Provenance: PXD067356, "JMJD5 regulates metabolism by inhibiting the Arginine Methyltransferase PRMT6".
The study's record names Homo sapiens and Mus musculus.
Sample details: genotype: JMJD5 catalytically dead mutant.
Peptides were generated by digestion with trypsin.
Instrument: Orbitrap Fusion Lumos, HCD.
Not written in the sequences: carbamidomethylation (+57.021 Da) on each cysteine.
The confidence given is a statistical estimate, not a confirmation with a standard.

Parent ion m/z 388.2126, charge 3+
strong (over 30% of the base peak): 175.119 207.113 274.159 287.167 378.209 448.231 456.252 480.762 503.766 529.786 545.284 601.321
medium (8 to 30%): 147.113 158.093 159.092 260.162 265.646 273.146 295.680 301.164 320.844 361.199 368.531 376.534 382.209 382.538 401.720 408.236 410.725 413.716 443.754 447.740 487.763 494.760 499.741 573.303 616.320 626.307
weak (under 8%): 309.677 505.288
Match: SFRRAPSWR
Est. probability: 99%
Molecular formula: C52H79N19O12 | Calculated mass: 1161.6156 Da | Precursor error: +0.4 ppm | Matched intensity: 67% | Stretches of unproven order: S1-R4
Peaks accounted for: 175.119 (y1); 361.199 (y2); 448.231 (y3); 545.284 (y4); 273.146 (y4++); 616.320 (y5); 274.159 (b4++); 309.677 (b5++); 401.720 (b7++); 494.760 (b8++); 158.093 (y1-NH3); 456.252 (y7-NH3++); 529.786 (y8-NH3++); 265.646 (b4-NH3++); 601.321 (b5-NH3); 301.164 (b5-NH3++); 207.113 (a2); 382.209 (prec-H2O+++); 382.538 (prec-NH3+++); 159.092 (imm(W))